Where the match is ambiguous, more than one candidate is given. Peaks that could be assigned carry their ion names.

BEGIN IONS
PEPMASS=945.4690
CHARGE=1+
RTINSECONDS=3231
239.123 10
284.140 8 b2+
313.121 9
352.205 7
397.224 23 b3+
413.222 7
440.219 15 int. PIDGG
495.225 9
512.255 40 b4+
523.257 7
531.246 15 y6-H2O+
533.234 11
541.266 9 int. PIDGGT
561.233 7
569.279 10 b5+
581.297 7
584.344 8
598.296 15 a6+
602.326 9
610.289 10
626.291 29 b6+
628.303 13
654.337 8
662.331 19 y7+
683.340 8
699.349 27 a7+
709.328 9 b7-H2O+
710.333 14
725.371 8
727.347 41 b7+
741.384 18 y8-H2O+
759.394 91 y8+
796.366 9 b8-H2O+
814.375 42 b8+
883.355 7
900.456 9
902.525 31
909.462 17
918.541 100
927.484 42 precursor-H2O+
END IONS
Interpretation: WPIDGGTSL
Chance of being right: 99%
Modifications: none
Theoretical neutral mass: 944.4603 Da
Precursor mass error: +1.5 ppm
Bonds covered: 8 of 8
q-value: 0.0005
Species: Homo sapiens

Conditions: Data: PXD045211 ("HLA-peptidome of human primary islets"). The sample was sourced from Homo sapiens. The sample: material: pancreatic islets; clinical group: non-diabetic donor; treatment: none (untreated); extract: HLA class I-bound peptides (W6/32 immunoprecipitation). Enzyme field: none; sample not digested. Instrument for these spectra: timsTOF SCP.